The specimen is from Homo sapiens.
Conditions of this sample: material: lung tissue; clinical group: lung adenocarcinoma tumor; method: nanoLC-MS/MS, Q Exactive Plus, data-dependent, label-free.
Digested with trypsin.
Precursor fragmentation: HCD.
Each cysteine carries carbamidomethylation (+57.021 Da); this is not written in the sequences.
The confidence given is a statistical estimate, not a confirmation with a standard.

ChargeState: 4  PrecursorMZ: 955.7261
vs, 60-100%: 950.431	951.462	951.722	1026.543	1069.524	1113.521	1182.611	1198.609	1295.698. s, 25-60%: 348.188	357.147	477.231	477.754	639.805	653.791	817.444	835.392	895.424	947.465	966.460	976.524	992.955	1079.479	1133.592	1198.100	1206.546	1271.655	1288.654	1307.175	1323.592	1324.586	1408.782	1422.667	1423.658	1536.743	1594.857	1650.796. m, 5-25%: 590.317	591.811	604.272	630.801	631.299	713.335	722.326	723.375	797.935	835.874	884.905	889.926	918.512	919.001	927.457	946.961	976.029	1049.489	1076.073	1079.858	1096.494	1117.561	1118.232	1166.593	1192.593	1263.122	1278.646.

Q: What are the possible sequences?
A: NNQIDHIDEKAFEN(deam)VTDLQWLILDHNLLENSK
Estimated confidence: confident, 99%
Also possible: -

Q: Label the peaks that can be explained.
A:
mz,ion
348.188,y3
357.147,b3
477.231,y4
477.754,y8^2
590.317,y5
591.811,y10^2
630.801,b11-H2O^2
631.299,b11-NH3^2
639.805,b11^2
713.335,b12^2
722.326,b6
797.935,y13^2
817.444,y7
835.392,b7
884.905,b15^2
918.512,y15^2
950.431,b8
951.462,precursor-NH3^4
976.029,y16^2
976.524,y16^2 M+1
992.955,b17^2
1026.543,y17^2
1049.489,b18^2
1069.524,y9
1076.073,y18^2
1079.479,b9
1113.521,b19^2
1117.561,y28^3
1133.592,y19^2
1182.611,y10
1198.100,y20^2
1198.609,y20^2 M+1
1206.546,b20^2
1263.122,b21^2
1271.655,y21^2
1278.646,y11-NH3
1295.698,y11
1307.175,y22^2
1408.782,y12
1594.857,y13

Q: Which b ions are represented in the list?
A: b3, b6, b7, b8, b9, b11, b12, b15, b17, b18, b19, b20 and b21.

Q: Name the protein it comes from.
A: Lumican (LUM, P51884), residues 75 to 106.